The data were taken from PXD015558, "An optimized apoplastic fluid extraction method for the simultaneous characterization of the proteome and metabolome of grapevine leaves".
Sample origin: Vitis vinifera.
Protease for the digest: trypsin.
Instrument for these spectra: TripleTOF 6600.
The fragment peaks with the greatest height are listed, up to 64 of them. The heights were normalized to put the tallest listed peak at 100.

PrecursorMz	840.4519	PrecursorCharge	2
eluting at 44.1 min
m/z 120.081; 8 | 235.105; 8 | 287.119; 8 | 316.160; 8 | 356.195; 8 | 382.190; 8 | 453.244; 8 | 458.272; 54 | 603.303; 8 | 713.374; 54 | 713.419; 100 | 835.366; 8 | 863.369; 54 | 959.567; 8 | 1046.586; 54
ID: YAVNSVSFVPASTPLK - 90%
Modifications: none | Molecular formula: C78H122N18O23 | Explained intensity: 47% | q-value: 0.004 | Neutral mass: 1678.889 Da
Interpreted peaks: y7 713.419; y9 959.567; y10 1046.586; b2 235.105; b3-H2O 316.160; imm. F 120.081